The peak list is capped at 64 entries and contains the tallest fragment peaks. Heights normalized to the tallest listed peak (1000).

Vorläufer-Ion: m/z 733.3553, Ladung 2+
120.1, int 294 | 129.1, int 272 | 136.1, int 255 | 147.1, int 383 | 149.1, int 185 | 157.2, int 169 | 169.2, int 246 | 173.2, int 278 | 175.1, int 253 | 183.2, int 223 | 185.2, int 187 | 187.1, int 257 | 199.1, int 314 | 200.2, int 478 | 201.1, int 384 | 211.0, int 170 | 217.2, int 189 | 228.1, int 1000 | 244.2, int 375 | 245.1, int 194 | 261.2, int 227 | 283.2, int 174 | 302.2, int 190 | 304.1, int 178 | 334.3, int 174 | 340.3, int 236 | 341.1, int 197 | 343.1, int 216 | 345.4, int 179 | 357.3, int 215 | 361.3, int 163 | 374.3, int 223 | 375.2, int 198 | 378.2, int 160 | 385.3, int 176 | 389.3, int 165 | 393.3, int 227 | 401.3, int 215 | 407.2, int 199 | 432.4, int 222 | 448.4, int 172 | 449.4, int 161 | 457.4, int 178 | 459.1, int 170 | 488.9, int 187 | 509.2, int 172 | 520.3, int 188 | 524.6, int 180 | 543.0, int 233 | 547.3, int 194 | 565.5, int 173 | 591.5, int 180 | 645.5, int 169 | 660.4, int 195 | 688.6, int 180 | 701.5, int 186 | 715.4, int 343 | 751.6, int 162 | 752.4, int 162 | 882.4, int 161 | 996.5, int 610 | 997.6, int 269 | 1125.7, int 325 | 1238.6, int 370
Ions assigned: F immonium 120.1; y1-H2O 129.1; y1 147.1; a2 200.2; b2 228.1; y2-NH3 244.2; y2 261.2; y3-NH3 357.3; y3 374.3; b6 715.4; y6 751.6; y7 882.4; y8 996.5; y8+i 997.6; y9 1125.7; y10 1238.6
Proposed sequence: INLENMFDDINK
Confidence in the match: 99%
Modified residues: none
Bond coverage: 8 of 11
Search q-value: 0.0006
From protein: Translation initiation factor IF-2 (infB, P57458)
Residues: 647-658
Neutral mass: 1464.696 Da
Order not fixed by the main ion series: I1-N2, F7-D9

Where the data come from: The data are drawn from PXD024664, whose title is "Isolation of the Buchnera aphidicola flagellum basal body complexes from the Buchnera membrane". The sample was prepared from Buchnera aphidicola str. APS (Acyrthosiphon pisum). Experimental condition: strain: APS (symbiont of Acyrthosiphon pisum); material: Buchnera cells isolated from pea aphids; host: Acyrthosiphon pisum line LSR1, 4th instar. Proteins were digested with trypsin. The experiment used Orbitrap Fusion as its mass spectrometer. Fragment tolerance: 0.5 m/z.